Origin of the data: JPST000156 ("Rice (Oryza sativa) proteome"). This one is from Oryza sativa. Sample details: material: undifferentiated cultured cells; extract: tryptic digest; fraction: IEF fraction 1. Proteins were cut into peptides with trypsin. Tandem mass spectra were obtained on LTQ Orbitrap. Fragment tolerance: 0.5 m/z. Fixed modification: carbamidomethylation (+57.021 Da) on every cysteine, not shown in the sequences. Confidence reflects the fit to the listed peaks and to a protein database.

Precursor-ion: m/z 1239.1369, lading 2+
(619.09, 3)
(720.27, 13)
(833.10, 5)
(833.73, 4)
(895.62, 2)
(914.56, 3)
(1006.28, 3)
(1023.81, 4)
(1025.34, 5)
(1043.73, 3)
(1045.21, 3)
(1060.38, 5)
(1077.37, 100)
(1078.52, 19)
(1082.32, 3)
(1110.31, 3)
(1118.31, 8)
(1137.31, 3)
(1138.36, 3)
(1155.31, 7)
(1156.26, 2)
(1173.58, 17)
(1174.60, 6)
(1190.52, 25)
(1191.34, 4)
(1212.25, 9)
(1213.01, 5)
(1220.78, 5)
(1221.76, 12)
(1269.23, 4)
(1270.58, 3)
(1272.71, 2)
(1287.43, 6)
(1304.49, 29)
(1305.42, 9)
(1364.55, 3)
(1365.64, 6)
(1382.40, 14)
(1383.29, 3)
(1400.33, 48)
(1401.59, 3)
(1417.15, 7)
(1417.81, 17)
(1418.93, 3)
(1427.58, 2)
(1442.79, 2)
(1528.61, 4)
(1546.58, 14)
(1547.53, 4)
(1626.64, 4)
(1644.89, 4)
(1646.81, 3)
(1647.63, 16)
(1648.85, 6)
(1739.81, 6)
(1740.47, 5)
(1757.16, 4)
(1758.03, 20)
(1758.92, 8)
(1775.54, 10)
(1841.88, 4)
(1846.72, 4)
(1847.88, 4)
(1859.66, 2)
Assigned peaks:
| m/z | ion |
|---|---|
| 619.09 | y7 |
| 720.27 | y8 +T |
| 833.10 | y9 +I |
| 1077.37 | y11 +PF |
| 1190.52 | y12 +L |
| 1304.49 | y13 +N |
| 1417.81 | y14 +I |
| 1546.58 | y15 +E |
| 1647.63 | y16 +T |
| 1775.54 | y17 +Q |
| 1846.72 | y18 +A |
| 1118.31 | y22^2+ |
| 1400.33 | b13 |
| 1528.61 | y15-18 |
| 1155.31 | b11-18 |
| 1270.58 | b12-17 |
| 1382.40 | b13-18 |
| 1626.64 | b15-18 |
| 1739.81 | b16-18 |
| 1841.88 | b17-17 |
| 1078.52 | y11 isotope |
| 1191.34 | y12 isotope |
| 1305.42 | y13 isotope |
| 1383.29 | b13-18 isotope |
| 1418.93 | y14 isotope |
| 1547.53 | y15 isotope |
| 1847.88 | y18 isotope |
Leading candidate: IELSSTAQTEINLPFITADASGAK
How sure: 99%
Chemical formula: C108H177N27O39
Species: Oryza sativa
Measured neutral mass: 2476.259 Da
Stretches of unproven order: I1-E2, L3-T6, P14-F15, A18-K24